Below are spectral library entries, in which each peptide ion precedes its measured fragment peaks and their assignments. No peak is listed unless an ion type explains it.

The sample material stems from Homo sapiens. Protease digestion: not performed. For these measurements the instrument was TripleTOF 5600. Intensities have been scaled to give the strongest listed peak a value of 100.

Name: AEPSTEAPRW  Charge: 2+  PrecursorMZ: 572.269
BEGIN PEAKS
201.088  8 b2
458.245  11 y3
529.291  14 y4
658.335  9 y5
759.377  40 y6
846.412  15 y7
925.435  8 y8-H2O
943.461  100 y8
1072.488  8 y9
END PEAKS
Match confidence: 0.90

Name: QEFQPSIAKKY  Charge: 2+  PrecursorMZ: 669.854
BEGIN PEAKS
120.082  53 immonium F
230.111  34 a2
258.107  41 b2
298.174  23 internal-PSI
310.173  44 y2
405.181  25 b3
438.277  22 y3
497.308  36 internal-PSIAK
515.224  22 b4-H2O
570.317  25 b10-H2O++
660.860  25 p-H2O++
661.352  84 p-NH3++
806.472  100 y7
917.500  25 y8-NH3
1081.585  31 y9
1139.595  29 b10-H2O
1338.704  55 p
END PEAKS
Match confidence: 0.99

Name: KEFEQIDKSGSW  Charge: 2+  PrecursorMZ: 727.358
BEGIN PEAKS
205.094  4 y1
240.133  8 b2-H2O
292.130  3 y2
405.181  2 internal-FEQ
405.212  4 b3
564.277  3 y5
644.301  2 b5-H2O
662.317  3 b5
679.307  5 y6
775.404  3 b6
792.386  3 y7
920.456  3 y8
1031.468  2 y9-H2O
1049.501  3 y9
1162.579  2 b10
1196.560  4 y10
1249.585  3 b11
1453.691  100 p
END PEAKS
Match confidence: 0.99

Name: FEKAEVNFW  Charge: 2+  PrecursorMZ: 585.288
BEGIN PEAKS
72.082  20 immonium V
84.081  56 immonium K-NH3
120.081  100 immonium F
159.089  30 immonium W
205.098  78 y1
249.126  20 a2
277.116  16 b2
352.166  31 y2
587.271  18 b5-H2O
605.283  23 b5
818.402  33 b7
965.469  42 b8
1169.557  16 p
END PEAKS
Match confidence: 0.99